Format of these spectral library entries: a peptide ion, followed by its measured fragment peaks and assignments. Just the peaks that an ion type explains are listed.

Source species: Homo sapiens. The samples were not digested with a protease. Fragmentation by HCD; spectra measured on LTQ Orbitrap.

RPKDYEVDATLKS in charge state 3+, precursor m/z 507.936
<peaks>
1) 136.075, 100 <Y immonium>
2) 159.076, 9 <int. DA-CO>
3) 187.071, 13 <int. DA>
4) 215.102, 16 <int. VD>
5) 217.118, 11 <y2-NH3>
6) 234.144, 80 <y2>
7) 242.185, 34 <int. LK>
8) 249.144, 8 <b4^2>
9) 254.160, 30 <b2>
10) 270.107, 27 <int. DAT-H2O>
11) 288.118, 32 <int. DAT>
12) 293.112, 13 <int. YE>
13) 330.675, 16 <b5^2>
14) 347.228, 20 <y3>
15) 382.255, 16 <b3>
16) 386.191, 12 <b6-H2O^2>
17) 395.197, 37 <b6^2>
18) 401.202, 14 <int. DATL>
19) 444.731, 28 <b7^2>
20) 448.275, 23 <y4>
21) 497.282, 57 <b4>
22) 501.929, 13 <p-H2O^3>
23) 502.241, 40 <b8^2>
24) 519.312, 37 <y5>
25) 537.762, 22 <b9^2>
26) 579.281, 59 <b10-H2O^2>
27) 588.287, 20 <b10^2>
28) 616.329, 13 <y6-H2O>
29) 634.339, 79 <y6>
30) 660.344, 20 <b5>
31) 733.408, 38 <y7>
32) 761.392, 15 <p^2>
33) 789.387, 87 <b6>
34) 862.450, 11 <y8>
35) 888.455, 15 <b7>
36) 1003.481, 15 <b8>
37) 1074.518, 9 <b9>
38) 1157.556, 27 <b10-H2O>
39) 1175.565, 22 <b10>
</peaks>
Match confidence: very high, 99%

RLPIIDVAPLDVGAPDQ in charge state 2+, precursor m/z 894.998
<peaks>
1) 147.076, 19 <y1>
2) 185.091, 4 <int. PD-CO>
3) 213.086, 18 <int. PD>
4) 262.102, 20 <y2>
5) 282.179, 5 <int. APL>
6) 326.169, 11 <int. PLD>
7) 341.143, 9 <y3-H2O>
8) 342.128, 4 <y3-NH3>
9) 359.154, 100 <y3>
10) 430.191, 4 <y4>
11) 482.258, 3 <int. PLDVG>
12) 553.296, 5 <int. PLDVGA>
13) 593.411, 4 <b5>
14) 708.439, 21 <b6>
15) 807.504, 9 <b7>
16) 850.548, 8 <a8>
17) 878.541, 35 <b8>
18) 911.442, 6 <y9>
19) 982.475, 4 <y10>
20) 1203.703, 39 <b11>
21) 1302.775, 10 <b12>
22) 1331.793, 4 <a13>
23) 1359.793, 12 <b13>
24) 1402.834, 51 <a14>
25) 1430.829, 64 <b14>
</peaks>
Match confidence: very high, 99%

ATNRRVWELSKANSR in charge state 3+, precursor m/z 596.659
<peaks>
1) 145.097, 4 <a2>
2) 159.091, 3 <W immonium>
3) 175.118, 7 <y1>
4) 300.170, 5 <b5^2>
5) 331.681, 4 <y6^2>
6) 388.222, 4 <y7^2>
7) 447.229, 8 <y4>
8) 498.752, 3 <b8-NH3^2>
9) 507.265, 11 <b8^2>
10) 575.325, 3 <y5>
11) 590.653, 33 <p-H2O^3>
12) 590.984, 100 <p-NH3^3>
13) 662.356, 10 <y6>
14) 671.369, 3 <b11^2>
15) 673.362, 3 <y11^2>
16) 681.378, 3 <b6-NH3>
17) 763.911, 4 <b13^2>
18) 775.441, 9 <y7>
19) 798.921, 3 <b14-NH3^2>
20) 799.926, 5 <y13-NH3^2>
21) 807.427, 4 <b14^2>
22) 867.449, 2 <b7-NH3>
23) 904.491, 4 <y8>
24) 996.496, 7 <b8-NH3>
25) 1109.576, 2 <b9-NH3>
26) 1189.626, 2 <y10>
</peaks>
Match confidence: very high, 99%

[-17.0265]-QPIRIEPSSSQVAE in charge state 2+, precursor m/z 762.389
<peaks>
1) 148.060, 17 <y1>
2) 219.097, 22 <y2>
3) 487.213, 12 <int. PSSSQ>
4) 563.366, 5 <a5>
5) 586.282, 7 <int. PSSSQV>
6) 591.360, 9 <b5>
7) 653.341, 9 <b12^2>
8) 692.407, 9 <a6>
9) 720.401, 100 <b6>
10) 804.372, 9 <y8>
11) 904.487, 15 <b8>
12) 973.503, 7 <b9-H2O>
13) 991.514, 17 <b9>
14) 1060.537, 10 <b10-H2O>
15) 1078.549, 12 <b10>
16) 1178.610, 14 <a11>
17) 1206.605, 57 <b11>
18) 1277.678, 21 <a12>
19) 1278.687, 22 <a12 M+1>
20) 1305.675, 16 <b12>
</peaks>
Match confidence: very high, 99%

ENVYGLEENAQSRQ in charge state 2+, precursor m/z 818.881
<peaks>
1) 136.075, 22 <Y immonium>
2) 147.076, 3 <y1>
3) 216.097, 5 <a2>
4) 221.091, 5 <int. YG>
5) 226.081, 29 <b2-H2O>
6) 227.066, 3 <b2-NH3>
7) 244.092, 64 <b2>
8) 315.165, 4 <a3>
9) 320.160, 3 <int. VYG>
10) 325.149, 16 <b3-H2O>
11) 343.159, 27 <b3>
12) 390.207, 16 <y3>
13) 488.212, 9 <b4-H2O>
14) 518.265, 13 <y4>
15) 545.234, 9 <b5-H2O>
16) 546.222, 5 <b5-NH3>
17) 563.240, 3 <b5>
18) 589.302, 11 <y5>
19) 686.316, 5 <y6-NH3>
20) 703.344, 23 <y6>
21) 814.380, 3 <y7-H2O>
22) 815.359, 4 <y7-NH3>
23) 832.388, 42 <y7>
24) 943.422, 8 <y8-H2O>
25) 944.408, 5 <y8-NH3>
26) 961.430, 60 <y8>
27) 1074.510, 23 <y9>
28) 1113.527, 5 <y10-H2O>
29) 1114.510, 7 <y10-NH3>
30) 1131.534, 100 <y10>
31) 1277.575, 7 <y11-NH3>
32) 1294.596, 70 <y11>
33) 1393.664, 9 <y12>
</peaks>
Match confidence: very high, 99%